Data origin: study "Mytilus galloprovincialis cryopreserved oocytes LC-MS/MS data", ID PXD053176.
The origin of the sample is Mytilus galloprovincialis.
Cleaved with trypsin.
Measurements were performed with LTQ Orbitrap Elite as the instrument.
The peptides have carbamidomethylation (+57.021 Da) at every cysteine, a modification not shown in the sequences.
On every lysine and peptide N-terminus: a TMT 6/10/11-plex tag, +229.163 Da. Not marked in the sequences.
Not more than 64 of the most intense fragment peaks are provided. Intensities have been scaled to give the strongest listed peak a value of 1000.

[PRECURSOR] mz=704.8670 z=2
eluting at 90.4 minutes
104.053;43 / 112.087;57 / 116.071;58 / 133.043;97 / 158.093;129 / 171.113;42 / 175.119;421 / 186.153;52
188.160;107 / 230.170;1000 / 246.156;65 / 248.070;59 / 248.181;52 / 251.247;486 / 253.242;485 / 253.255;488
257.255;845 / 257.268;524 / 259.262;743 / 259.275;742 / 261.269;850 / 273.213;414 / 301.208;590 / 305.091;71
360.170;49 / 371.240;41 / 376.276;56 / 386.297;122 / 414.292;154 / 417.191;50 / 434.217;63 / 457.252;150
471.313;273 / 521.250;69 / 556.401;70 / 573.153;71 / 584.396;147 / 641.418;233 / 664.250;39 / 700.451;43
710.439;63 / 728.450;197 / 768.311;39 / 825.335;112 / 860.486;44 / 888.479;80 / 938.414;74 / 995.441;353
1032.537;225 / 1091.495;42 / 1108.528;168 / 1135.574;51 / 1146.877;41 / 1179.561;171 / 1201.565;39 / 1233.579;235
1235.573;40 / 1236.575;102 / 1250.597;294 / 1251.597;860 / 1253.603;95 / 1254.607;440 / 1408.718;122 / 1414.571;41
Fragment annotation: 230.17 is tag ion; 301.21 is b(1); 175.12 is y(1); 273.21 is a(1); 995.44 is y(10); 471.31 is b(3); 641.42 is b(5); 1032.54 is b(9); 728.45 is b(6); 1108.53 is y(11); 414.29 is b(2); 584.40 is b(4); 158.09 is y(1)-NH3; 1408.72 is prec; 386.30 is a(2); 825.34 is y(8); 133.04 is immonium C(cam); 888.48 is b(7); 938.41 is y(9); 305.09 is int(GSC); 556.40 is a(4); 521.25 is y(5); 246.16 is y(2); 710.44 is b(6)-H2O; 434.22 is y(4); 112.09 is immonium R-NH3; 417.19 is y(4)-NH3; 360.17 is y(3)-NH3; 860.49 is a(7); 104.05 is immonium M; 700.45 is a(6); 1091.50 is y(11)-NH3; 664.25 is y(6)-NH3; 768.31 is y(7)
Best match: AIGLGSCSGMAR, firm
Calculated monoisotopic mass: 1407.7165 Da; Precursor error: +2.1 ppm; Backbone bonds with an ion: 11 of 11; Organism: Mytilus galloprovincialis; Neutral mass: 1407.719 Da